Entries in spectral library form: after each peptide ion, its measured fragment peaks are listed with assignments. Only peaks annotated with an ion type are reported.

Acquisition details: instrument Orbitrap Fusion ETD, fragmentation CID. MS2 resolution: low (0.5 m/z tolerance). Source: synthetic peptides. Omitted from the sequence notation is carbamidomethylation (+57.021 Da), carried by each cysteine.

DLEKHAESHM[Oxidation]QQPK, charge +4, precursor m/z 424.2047
201.06 65 a2+
446.31 45 y11+++
489.42 100 y12+++
536.20 49 y9++
Confidence: firm, 99%

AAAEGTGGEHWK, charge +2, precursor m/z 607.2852
333.18 12 y2+
436.28 5 y8++
470.20 5 y3+
483.23 6 b6-H2O+
501.29 7 b6+
536.27 23 y10++
571.95 11 y11++
582.31 5 y4-NH3+
598.54 100 p-H2O++
656.29 5 y5+
713.36 15 y6+
814.42 10 y7+
871.41 29 y8+
872.38 18 y8+ 13C
881.36 10 b10+
1000.42 5 y9+
1067.54 6 b11+
Confidence: firm, 99%

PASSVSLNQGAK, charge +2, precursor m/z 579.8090
169.11 4 b2+
238.12 4 b3-H2O+
256.09 12 b3+
275.18 4 y3+
325.11 8 b4-H2O+
343.22 8 b4+
403.32 3 y4+
414.22 6 a5+
424.25 20 b5-H2O+
425.19 3 b5-H2O+ 13C
442.22 15 b5+
443.15 3 b5+ 13C
500.31 4 y5-NH3+
517.26 18 y5+
518.36 4 y5+ 13C
529.34 6 b6+
571.00 100 p-H2O++
624.39 4 b7-H2O+
630.38 15 y6+
631.47 3 y6+ 13C
642.37 3 b7+
717.45 92 y7+
718.43 19 y7+ 13C
816.44 19 y8+
817.45 5 y8+ 13C
903.46 17 y9+
904.53 4 y9+ 13C
990.54 53 y10+
991.51 16 y10+ 13C
1012.47 3 b11+
1061.55 9 y11+
1062.56 2 y11+ 13C
Confidence: firm, 99%

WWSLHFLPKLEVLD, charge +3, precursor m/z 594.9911
247.15 6 y2+
373.21 8 b2+
407.35 6 y7++
429.33 7 b6++
485.99 24 b7++
551.13 48 b13+++
705.86 19 y12++
719.68 8 b11++
769.17 64 b12++
798.90 7 y13++
813.48 29 y7+
814.44 16 y7+ 13C
825.74 100 b13++
970.48 22 b7+
971.49 14 b7+ 13C
Confidence: firm, 99%

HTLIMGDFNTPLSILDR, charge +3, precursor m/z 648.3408
403.21 10 y3+
407.38 42 y7++
516.22 11 y4+
556.92 39 b10-H2O++
565.94 100 b10++
579.59 22 y10-H2O++
588.45 12 y10++
596.24 11 b5+
603.40 24 y5+
642.37 34 p-H2O+++
716.48 10 y6+
768.41 14 b7+
813.49 57 y7+
814.54 29 y7+ 13C
914.56 10 y8+
915.50 19 b8+
1029.55 10 b9+
Confidence: firm, 99%